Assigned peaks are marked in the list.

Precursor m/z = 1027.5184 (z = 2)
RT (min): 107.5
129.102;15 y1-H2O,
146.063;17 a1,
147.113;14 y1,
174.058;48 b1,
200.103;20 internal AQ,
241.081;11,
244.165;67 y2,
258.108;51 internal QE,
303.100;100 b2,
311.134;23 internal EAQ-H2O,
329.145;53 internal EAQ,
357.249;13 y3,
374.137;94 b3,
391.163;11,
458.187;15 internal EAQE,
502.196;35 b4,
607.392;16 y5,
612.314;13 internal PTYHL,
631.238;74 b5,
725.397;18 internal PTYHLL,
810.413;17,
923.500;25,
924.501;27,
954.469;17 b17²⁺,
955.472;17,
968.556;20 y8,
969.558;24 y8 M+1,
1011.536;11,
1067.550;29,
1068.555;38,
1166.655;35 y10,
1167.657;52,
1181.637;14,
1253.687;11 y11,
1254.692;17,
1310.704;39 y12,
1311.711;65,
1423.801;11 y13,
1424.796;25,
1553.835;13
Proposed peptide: [Acetyl]-MEAQELGSPTPTYHLLPK
Estimated confidence: firm, 99%
PTMs: acetylation on the N-terminus | Elemental formula: C92H144N22O29S | Calculated mass: 2053.0190 Da | Mass error: +1.6 ppm | Backbone bonds with an ion: 13 of 17 | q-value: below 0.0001 | Protein's organism: Mus musculus | Measured neutral mass: 2053.022 Da

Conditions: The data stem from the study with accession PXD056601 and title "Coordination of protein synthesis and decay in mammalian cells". Derived from Mus musculus. Digest: trypsin. Instrument and fragmentation method: Orbitrap Exploris 480, HCD.